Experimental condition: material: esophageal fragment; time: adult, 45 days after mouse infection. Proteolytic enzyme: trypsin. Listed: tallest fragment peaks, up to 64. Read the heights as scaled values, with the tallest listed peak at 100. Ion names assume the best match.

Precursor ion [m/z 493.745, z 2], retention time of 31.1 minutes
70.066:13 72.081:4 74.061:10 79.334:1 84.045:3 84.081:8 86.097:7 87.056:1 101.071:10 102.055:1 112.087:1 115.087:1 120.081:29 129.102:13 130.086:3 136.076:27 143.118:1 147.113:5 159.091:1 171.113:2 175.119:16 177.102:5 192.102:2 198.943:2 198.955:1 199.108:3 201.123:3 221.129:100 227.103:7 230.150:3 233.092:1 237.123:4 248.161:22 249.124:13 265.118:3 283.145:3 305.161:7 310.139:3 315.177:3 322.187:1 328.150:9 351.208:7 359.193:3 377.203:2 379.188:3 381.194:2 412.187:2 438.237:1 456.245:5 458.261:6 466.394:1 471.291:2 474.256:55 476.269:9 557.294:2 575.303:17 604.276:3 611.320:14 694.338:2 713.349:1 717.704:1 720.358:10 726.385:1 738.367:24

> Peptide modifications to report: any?
None.

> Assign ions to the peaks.
70.066 = imm P; 74.061 = a1; 84.045 = imm E-H2O; 84.081 = imm K-NH3; 102.055 = imm E; 120.081 = imm F; 129.102 = y1-H2O; 130.086 = y1-NH3; 136.076 = imm Y; 147.113 = y1; 171.113 = TP-CO internal; 199.108 = TP internal; 221.129 = a2; 227.103 = PE internal; 230.150 = y2-H2O; 237.123 = YT-CO internal; 248.161 = y2; 249.124 = b2; 265.118 = YT internal; 310.139 = TPE-H2O internal; 328.150 = TPE internal; 359.193 = y3-H2O; 377.203 = y3; 412.187 = b3; 456.245 = y4-H2O; 474.256 = y4; 557.294 = y5-H2O; 575.303 = y5; 720.358 = y6-H2O; 738.367 = y6

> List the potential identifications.
TFYTPETK
Certainty: 99%

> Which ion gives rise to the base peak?
m/z 221.129 = a2; the first 2 residues (TF), charge 1+, minus CO.

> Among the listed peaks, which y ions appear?
y1, y2, y3, y4, y5 and y6.

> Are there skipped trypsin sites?
None present.